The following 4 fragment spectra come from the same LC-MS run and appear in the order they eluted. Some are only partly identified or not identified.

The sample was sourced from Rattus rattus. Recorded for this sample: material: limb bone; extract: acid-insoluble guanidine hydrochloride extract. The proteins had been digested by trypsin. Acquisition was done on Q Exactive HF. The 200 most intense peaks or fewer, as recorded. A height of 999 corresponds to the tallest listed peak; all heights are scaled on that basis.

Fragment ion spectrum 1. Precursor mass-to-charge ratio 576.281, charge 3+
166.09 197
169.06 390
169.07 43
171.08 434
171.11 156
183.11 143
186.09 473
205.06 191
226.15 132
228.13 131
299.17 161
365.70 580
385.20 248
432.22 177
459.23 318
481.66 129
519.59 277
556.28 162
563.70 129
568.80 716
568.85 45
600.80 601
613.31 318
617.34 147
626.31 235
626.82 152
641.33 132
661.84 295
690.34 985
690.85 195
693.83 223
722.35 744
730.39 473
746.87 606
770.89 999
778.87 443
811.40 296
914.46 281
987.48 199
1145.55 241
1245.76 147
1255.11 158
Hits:
1. GLP[+15.9949]GADGRAGVM[+15.9949]GPP[+15.9949]GNR - 75%
2. another sequence or form - 25%
Measured neutral mass: 1725.821 Da
Annotation:
459.23,y4
556.28,y5
613.31,y6
987.48,y10
600.80,y12++
693.83,y14++
722.35,y15++
778.87,y16++
171.11,b2
811.40,b9
568.80,y12-CH4SO++
690.34,y15-CH4SO++
746.87,y16-CH4SO++
228.13,int(AGV)
690.85,y15-CH4SO++ iso1

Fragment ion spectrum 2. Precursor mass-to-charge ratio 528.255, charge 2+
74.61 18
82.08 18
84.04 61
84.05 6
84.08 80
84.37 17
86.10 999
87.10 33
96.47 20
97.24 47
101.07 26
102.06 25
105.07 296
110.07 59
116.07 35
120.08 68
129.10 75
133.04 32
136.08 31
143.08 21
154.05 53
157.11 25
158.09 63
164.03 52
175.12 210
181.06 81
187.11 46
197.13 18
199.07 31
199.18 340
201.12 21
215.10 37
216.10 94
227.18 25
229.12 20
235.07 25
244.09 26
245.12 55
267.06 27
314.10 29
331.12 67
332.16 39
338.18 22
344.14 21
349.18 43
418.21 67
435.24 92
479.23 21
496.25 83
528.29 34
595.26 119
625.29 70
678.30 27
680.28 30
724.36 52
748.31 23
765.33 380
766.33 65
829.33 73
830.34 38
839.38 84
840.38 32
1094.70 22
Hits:
1. LISM[+15.9949]C[+57.0215]PYR - 99%
Bonds covered: 5 of 7
Measured neutral mass: 1054.495 Da
Annotation:
175.12,y1
338.18,y2
435.24,y3
595.26,y4
829.33,y6
227.18,b2
157.11,y1-H2O
158.09,y1-NH3
418.21,y3-NH3
678.30,y5-CH4SO
765.33,y6-CH4SO
199.18,a2
201.12,int(IS)
235.07,int(SM[+15.9949])
86.10,L/I immonium
133.04,C(cam) immonium
136.08,Y immonium
87.10,L/I immonium iso1
830.34,y6 iso1

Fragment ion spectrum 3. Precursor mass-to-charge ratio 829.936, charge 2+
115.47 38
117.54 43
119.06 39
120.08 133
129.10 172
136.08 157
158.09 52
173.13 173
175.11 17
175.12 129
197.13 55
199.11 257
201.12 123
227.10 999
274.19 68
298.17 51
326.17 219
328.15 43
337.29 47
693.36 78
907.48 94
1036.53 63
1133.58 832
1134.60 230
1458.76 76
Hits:
1. SLPEVPETIE[+14.0157]FEVR - 45%
2. SLPEVPETIEFE[+14.0157]VR - 45%
Measured neutral mass: 1657.857 Da
Annotation (best match):
175.12,y1
274.19,y2
693.36,y5
907.48,y7
1036.53,y8
1133.58,y9
1458.76,y12
201.12,b2
298.17,b3
158.09,y1-NH3
173.13,a2
197.13,int(VP)
199.11,int(PE-CO)
227.10,int(PE)
326.17,int(PEV)
328.15,int(PET)
120.08,F immonium

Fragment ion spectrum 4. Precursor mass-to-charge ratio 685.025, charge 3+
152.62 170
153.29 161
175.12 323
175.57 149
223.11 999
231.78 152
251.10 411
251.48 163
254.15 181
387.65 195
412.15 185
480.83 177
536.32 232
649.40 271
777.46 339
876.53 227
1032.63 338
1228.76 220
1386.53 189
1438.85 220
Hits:
1. SYVDSEGSPVGVVQLTFLR - 90%
Bonds covered: 8 of 18
Measured neutral mass: 2052.053 Da
Annotation:
175.12,y1
536.32,y4
649.40,y5
777.46,y6
876.53,y7
1032.63,y9
1228.76,y11
251.10,b2
223.11,a2
254.15,int(PVG)